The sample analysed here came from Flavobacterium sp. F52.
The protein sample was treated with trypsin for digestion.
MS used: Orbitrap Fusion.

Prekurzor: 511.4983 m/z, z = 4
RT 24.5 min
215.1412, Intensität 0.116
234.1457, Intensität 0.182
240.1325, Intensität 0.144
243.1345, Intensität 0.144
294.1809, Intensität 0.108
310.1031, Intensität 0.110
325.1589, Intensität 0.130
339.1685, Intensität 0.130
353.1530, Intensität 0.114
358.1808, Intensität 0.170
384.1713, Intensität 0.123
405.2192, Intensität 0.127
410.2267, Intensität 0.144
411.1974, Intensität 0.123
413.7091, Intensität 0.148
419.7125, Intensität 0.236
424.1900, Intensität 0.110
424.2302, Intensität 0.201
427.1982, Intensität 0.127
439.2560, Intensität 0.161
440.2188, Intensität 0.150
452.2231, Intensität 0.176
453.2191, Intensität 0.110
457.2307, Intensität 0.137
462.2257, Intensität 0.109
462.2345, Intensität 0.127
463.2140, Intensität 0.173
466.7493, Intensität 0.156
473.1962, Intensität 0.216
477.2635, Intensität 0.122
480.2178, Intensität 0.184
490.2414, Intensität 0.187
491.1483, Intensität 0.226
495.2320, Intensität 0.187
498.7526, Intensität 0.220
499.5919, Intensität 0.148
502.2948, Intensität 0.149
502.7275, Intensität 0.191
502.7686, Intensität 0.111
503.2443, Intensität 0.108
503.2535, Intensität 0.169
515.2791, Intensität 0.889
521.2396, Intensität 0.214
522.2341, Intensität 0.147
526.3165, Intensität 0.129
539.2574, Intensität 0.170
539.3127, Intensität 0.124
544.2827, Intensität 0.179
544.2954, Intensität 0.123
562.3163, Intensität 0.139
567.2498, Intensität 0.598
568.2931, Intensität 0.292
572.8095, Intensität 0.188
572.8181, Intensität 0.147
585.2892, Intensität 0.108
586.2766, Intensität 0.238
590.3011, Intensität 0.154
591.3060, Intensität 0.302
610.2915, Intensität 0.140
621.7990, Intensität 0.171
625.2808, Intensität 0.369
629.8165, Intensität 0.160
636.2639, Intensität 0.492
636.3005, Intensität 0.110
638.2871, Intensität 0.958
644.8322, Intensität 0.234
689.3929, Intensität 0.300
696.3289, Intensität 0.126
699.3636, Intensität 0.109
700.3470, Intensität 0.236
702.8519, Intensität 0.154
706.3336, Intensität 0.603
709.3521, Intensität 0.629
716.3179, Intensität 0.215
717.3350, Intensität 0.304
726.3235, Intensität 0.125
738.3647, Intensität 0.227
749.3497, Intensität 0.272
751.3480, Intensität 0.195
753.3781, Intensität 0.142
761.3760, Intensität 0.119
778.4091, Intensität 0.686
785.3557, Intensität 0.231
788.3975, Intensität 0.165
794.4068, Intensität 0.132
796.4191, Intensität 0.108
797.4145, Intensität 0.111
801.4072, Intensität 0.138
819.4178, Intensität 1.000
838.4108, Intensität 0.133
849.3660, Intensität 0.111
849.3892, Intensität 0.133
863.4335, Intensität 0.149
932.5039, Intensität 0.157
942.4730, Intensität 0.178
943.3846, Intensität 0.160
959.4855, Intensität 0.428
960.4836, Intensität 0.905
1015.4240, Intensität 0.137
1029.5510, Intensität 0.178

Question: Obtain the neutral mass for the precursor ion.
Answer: It comes to 2041.964 Da, via (m/z − 1.00728) × 4.

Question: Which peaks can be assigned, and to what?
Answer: y2 +SK = 234.1457 | y4 +KD = 477.2635 | y5 +N = 591.3060 | y6 +D = 706.3336 | y7 +I = 819.4178 | y8 +L = 932.5039 | y8++ = 466.7493 | y9 +P = 1029.5510 | y9++ = 515.2791 | y11++ +ND = 629.8165 | b4 = 353.1530 | b5 +V = 452.2231 | b6 +D = 567.2498 | b7 +A = 638.2871 | b8 +F = 785.3557 | y7-H2O = 801.4072 | b8-H2O++ = 384.1713 | a4 = 325.1589 | a5 = 424.2302 | a6 = 539.2574 | a7 = 610.2915 | int(DPLI) = 439.2560 | int(DNKD) = 473.1962

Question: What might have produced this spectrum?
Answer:
1. ASGHVDAFNDPLIDNKDSK (0.99)

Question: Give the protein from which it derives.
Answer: Glycine--tRNA ligase (glyQS, A0A246GEG8, Flavobacterium columnare), residues 79 to 97; it is shared, with other genes numbering 1.

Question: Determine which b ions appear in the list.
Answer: b4, b5, b6, b7 and b8.

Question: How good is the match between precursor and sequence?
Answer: The theoretical m/z is 511.4999, which gives an error of -3.1 ppm.